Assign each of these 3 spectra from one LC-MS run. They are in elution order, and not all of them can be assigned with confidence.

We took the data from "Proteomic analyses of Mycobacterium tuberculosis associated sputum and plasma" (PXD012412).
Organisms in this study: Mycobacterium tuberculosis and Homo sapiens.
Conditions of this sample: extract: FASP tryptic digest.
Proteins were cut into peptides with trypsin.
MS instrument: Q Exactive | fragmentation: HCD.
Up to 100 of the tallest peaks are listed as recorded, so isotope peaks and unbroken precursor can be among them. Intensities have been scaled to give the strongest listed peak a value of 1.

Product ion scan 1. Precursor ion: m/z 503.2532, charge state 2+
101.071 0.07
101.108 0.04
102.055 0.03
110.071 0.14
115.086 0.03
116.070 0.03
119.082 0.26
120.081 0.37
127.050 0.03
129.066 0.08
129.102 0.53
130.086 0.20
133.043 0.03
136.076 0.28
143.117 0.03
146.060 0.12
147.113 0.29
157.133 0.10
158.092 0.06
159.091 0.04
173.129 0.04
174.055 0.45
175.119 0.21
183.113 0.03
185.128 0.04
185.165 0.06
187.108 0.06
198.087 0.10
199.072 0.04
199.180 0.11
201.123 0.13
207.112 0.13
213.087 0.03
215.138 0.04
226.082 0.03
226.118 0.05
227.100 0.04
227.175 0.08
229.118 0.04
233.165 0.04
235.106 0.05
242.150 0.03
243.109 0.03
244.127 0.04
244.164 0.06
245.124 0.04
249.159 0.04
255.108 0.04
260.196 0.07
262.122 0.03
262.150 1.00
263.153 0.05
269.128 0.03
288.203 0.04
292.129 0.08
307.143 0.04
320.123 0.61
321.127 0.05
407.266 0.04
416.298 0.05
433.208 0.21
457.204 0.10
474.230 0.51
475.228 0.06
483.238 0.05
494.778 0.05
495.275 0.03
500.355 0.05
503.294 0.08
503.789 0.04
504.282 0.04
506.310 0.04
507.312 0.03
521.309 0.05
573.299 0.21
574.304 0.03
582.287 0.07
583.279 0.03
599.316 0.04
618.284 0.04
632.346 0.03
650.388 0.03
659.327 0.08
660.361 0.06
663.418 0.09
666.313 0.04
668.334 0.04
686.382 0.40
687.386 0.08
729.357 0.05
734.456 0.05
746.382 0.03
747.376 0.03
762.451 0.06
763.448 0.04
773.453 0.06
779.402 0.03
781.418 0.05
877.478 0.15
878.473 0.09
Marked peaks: 175.119: y1 +R; 262.150: y2 +S; 474.230: y4 +PD; 573.299: y5 +V; 686.382: y6 +L; 320.123: b2 +TW[+31.9898]; 433.208: b3 +L; 158.092: y1-NH3; 245.124: y2-NH3; 457.204: y4-NH3; 292.129: a2; 159.091: imm(W); 263.153: y2 iso1; 321.127: b2 iso1; 574.304: y5 iso1; 687.386: y6 iso1
Best candidate: TW[+31.9898]LVPDSR [0.90]
PTMs: dioxidation on W2; Precursor mass error: -0.9 ppm; Protein match: Mucin-5B (MUC5B, Q9HC84); Precursor neutral mass: 1004.492 Da; Residues whose order the peaks leave open: T1-W2, P5-D6

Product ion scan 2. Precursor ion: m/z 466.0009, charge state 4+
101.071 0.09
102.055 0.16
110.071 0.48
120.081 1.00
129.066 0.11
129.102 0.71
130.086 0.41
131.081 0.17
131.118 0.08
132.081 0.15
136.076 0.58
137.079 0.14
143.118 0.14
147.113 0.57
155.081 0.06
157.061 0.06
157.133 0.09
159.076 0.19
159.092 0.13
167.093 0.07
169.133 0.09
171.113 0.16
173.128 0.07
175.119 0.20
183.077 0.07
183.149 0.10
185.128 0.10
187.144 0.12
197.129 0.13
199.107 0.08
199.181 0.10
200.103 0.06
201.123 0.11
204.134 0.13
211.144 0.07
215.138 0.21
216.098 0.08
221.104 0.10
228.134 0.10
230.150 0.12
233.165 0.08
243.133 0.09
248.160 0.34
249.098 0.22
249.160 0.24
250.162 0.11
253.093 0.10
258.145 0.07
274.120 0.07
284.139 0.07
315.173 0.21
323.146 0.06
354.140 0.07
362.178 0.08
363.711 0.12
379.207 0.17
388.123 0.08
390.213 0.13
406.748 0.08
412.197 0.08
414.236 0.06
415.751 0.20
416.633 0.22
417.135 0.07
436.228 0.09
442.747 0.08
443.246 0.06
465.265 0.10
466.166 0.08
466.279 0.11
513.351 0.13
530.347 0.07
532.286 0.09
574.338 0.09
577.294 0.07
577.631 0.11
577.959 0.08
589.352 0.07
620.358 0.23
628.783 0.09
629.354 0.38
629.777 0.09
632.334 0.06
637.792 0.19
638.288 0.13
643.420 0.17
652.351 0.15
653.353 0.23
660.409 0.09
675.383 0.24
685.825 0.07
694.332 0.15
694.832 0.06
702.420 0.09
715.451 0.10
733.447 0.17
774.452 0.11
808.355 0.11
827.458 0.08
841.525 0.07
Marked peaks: 147.113: y1 +K; 248.160: y2 +T; 589.352: y5 +DII; 363.711: y6 2+ +H; 827.458: y7 +T; 414.236: y7 2+; 171.113: b1 +[+57.0215]-L; 436.228: b3 +QH; 694.332: b11 2+; 129.102: y1-H2O; 130.086: y1-NH3; 230.150: y2-H2O; 532.286: b4-NH3; 685.825: b11-NH3 2+; 143.118: a1; 354.140: int. THD; 379.207: int. QHL; 443.246: int. DIIT; 101.071: imm(Q); 102.055: imm(E); 110.071: imm(H); 694.832: b11 2+ iso1
Best candidate: [+57.0215]-LQHLENELTHDIITK [0.55]; LQH[+57.0215]LENELTHDIITK [0.10]; LQHLENE[+57.0215]LTHDIITK [0.05]
Too few site-determining ions to place the modification firmly.
Precursor neutral mass: 1859.974 Da

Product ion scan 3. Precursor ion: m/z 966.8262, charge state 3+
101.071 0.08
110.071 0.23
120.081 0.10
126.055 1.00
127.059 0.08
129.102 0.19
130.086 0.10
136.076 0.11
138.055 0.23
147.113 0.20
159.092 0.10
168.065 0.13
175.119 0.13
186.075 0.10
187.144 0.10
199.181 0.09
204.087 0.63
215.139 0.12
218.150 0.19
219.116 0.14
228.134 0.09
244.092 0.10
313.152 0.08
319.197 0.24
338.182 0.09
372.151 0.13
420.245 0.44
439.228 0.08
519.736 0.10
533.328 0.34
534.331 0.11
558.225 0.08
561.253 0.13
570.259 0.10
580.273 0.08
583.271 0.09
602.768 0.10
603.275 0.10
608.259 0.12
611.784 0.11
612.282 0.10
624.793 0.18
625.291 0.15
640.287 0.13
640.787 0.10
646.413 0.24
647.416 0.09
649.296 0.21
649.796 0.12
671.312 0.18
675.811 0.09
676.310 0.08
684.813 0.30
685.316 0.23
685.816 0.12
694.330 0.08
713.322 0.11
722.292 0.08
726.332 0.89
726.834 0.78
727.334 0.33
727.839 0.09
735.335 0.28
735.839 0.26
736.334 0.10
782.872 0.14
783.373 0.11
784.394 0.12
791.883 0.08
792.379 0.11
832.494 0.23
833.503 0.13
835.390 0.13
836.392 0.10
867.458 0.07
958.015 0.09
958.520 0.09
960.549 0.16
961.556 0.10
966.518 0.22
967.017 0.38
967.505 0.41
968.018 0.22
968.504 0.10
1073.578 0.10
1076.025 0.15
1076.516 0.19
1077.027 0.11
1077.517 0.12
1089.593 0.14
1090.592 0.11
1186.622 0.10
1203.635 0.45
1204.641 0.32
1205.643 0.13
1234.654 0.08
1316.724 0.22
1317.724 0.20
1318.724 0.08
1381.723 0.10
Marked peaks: 147.113: y1 +K; 218.150: y2 +A; 319.197: y3 +T; 420.245: y4 +T; 533.328: y5 +L; 646.413: y6 +L; 832.494: y7 +W; 960.549: y8 +Q; 1089.593: y9 +E; 1203.635: y10 +N; 1316.724: y11 +I; 608.259: b5; 519.736: b7 2+ +N[+203.0794]L; 570.259: b8 2+ +T; 649.296: b10 2+ +TG; 684.813: b11 2+ +A; 735.335: b12 2+ +T; 791.883: b13 2+ +L; 129.102: y1-H2O; 130.086: y1-NH3; 561.253: b8-H2O 2+; 611.784: b9-H2O 2+; 640.287: b10-H2O 2+; 675.811: b11-H2O 2+; 726.332: b12-H2O 2+; 782.872: b13-H2O 2+; 219.116: a2; 187.144: int. LT-CO; 215.139: int. LT; 228.134: int. IN; 244.092: int. NE; 372.151: int. NEQ; 101.071: imm(Q); 110.071: imm(H); 159.092: imm(W); 534.331: y5 iso1; 612.282: b9-H2O 2+ iso1; 640.787: b10-H2O 2+ iso1; 647.416: y6 iso1; 649.796: b10 2+ iso1; 676.310: b11-H2O 2+ iso1; 685.316: b11 2+ iso1; 685.816: b11 2+ iso2; 726.834: b12-H2O 2+ iso1; 727.334: b12-H2O 2+ iso2; 727.839: b12-H2O 2+ iso3; 735.839: b12 2+ iso1; 736.334: b12 2+ iso2; 783.373: b13-H2O 2+ iso1; 792.379: b13 2+ iso1; 833.503: y7 iso1; 961.556: y8 iso1; 1090.592: y9 iso1; 1204.641: y10 iso1; 1205.643: y10 iso2; 1317.724: y11 iso1; 1318.724: y11 iso2
Best candidate: M[+15.9949]VSHHN[+203.0794]LTTGATLINEQWLLTTAK [0.70]; M[+15.9949]VSHHNLT[+203.0794]TGATLINEQWLLTTAK [0.05]; M[+15.9949]VSHHNLTT[+203.0794]GATLINEQWLLTTAK [0.05]
Too few site-determining ions to place the modification firmly.
Precursor neutral mass: 2897.457 Da